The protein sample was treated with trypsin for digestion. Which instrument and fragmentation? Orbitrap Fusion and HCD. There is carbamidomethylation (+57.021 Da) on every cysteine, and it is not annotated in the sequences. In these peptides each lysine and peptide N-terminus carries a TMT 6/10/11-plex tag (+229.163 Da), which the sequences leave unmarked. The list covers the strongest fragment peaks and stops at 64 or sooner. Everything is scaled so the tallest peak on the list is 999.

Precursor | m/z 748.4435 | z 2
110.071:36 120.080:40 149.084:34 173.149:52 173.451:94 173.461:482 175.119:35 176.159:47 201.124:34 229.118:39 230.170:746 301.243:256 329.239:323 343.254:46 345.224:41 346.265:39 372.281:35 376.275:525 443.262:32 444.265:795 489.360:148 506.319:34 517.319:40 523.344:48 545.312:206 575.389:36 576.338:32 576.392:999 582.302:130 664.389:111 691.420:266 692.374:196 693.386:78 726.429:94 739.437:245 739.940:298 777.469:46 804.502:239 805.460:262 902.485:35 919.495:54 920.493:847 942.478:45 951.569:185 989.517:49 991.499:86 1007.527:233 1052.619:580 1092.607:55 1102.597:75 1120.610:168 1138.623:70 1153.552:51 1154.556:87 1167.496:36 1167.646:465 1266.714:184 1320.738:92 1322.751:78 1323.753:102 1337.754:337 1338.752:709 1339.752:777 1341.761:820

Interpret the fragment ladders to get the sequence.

The neutral mass of the precursor (m/z 748.4435, 2+) is 1494.872 Da.

Reading the y ions from the C-terminus, with water plus a proton (19.018) as the start:
y1 376.275: +357.257 = K(+229.16)
y2 489.360: +113.085 = L/I
y3 576.392: +87.032 = S
y4 691.420: +115.028 = D
y5 804.502: +113.082 = L/I
y6 951.569: +147.067 = F
y7 1052.619: +101.050 = T
y8 1167.646: +115.027 = D
Intact peptide (MH+) less the final y ion: 328.23 = V with the terminal +229.16

b ladder, starting at 1.007 for a proton, read from the N-terminus:
b1 329.239: +328.232 = V with the terminal +229.16
b2 444.265: +115.026 = D
b3 545.312: +101.047 = T
b5 805.460: +260.148 = a gap that may be F + L/I (this step gives no order)
b6 920.493: +115.033 = D
b7 1007.527: +87.034 = S
b8 1120.610: +113.083 = L/I
Step from the last b ion to MH+ less water: 357.26 = K(+229.16)

The sequence assigned to this spectrum is VDTFLDSLK, and its computed mass is 1494.870 Da. Telling L from I takes more than these masses.

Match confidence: 0.99
Explained peaks:
m/z 376.28: y_1
m/z 489.36: y_2
m/z 576.39: y_3
m/z 691.42: y_4
m/z 804.50: y_5
m/z 951.57: y_6
m/z 1052.62: y_7
m/z 1167.65: y_8
m/z 329.24: b_1
m/z 444.27: b_2
m/z 545.31: b_3
m/z 805.46: b_5
m/z 920.49: b_6
m/z 1007.53: b_7
m/z 1120.61: b_8
m/z 902.49: b_6-18
m/z 989.52: b_7-18
m/z 1102.60: b_8-18
m/z 301.24: a_1
m/z 517.32: a_3
m/z 777.47: a_5
m/z 1092.61: a_8
m/z 739.44: p-18^2
m/z 201.12: internal SL
m/z 229.12: internal LD
m/z 120.08: imm(F)
m/z 230.17: intact tag
m/z 739.94: p-18^2 13C